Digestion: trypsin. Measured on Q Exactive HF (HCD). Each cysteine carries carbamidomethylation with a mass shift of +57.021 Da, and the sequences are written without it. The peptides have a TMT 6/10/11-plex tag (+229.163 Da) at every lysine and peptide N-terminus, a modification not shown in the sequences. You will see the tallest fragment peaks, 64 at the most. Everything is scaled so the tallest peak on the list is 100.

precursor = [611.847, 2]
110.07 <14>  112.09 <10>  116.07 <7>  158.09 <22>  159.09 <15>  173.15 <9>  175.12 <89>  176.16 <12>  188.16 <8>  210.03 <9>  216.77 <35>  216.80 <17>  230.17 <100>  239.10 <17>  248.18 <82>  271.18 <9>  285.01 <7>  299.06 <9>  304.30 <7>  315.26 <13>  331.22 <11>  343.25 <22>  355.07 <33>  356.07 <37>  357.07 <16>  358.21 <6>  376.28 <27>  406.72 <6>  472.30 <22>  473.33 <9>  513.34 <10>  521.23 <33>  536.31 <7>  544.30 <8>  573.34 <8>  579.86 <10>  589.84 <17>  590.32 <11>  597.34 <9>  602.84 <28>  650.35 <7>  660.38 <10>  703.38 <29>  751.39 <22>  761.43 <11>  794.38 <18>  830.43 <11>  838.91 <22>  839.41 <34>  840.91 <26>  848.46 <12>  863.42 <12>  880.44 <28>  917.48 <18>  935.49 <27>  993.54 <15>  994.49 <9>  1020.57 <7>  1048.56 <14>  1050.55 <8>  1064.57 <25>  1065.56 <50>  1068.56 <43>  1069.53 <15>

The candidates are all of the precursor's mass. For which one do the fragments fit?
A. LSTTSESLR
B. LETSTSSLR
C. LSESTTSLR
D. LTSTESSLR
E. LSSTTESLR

LETSTSSLR, choice B. Series b and y, matched ions: 6 for A, 12 for B, 6 for C, 7 for D and 6 for E.

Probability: 0.99
Interpreted peaks: 230.17 -> whole tag, 175.12 -> y1, 880.44 -> y8, 602.84 -> prec-H2O++, 935.49 -> b7, 751.39 -> y7, 472.30 -> b2, 158.09 -> y1-NH3, 343.25 -> b1, 917.48 -> b7-H2O, 1048.56 -> b8, 315.26 -> a1, 863.42 -> y8-NH3, 848.46 -> b6, 761.43 -> b5, 112.09 -> R-NH3 immonium, 660.38 -> b4, 271.18 -> y2-NH3, 573.34 -> b3, 650.35 -> y6, 358.21 -> y3-NH3